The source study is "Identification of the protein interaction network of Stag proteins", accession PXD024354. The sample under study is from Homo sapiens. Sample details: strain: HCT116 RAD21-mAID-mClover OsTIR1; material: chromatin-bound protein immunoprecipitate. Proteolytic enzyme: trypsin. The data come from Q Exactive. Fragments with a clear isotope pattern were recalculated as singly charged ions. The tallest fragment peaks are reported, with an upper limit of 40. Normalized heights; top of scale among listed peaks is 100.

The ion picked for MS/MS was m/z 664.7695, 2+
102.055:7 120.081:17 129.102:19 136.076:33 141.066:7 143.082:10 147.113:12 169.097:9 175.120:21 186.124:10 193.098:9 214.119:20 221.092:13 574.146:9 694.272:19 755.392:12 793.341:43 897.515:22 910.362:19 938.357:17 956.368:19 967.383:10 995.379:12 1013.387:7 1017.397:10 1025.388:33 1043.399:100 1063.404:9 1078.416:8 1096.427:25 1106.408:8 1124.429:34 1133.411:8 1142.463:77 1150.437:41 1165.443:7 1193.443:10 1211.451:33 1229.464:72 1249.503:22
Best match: ADGYEPPVQESV and a calcium ion in place of two protons (+37.947 Da), position not fixed by the fragments
Chance of being right: 0.40
Observed mass: 1327.524 Da
Peak annotations: immonium E (102.055); immonium Y (136.076); b5 (574.146); y7 (755.392); a9 (967.383); b9 (995.379); a10 (1096.427); b10-H2O (1106.408); b10 (1124.429); y10 (1142.463); b11-H2O (1193.443); b11 (1211.451)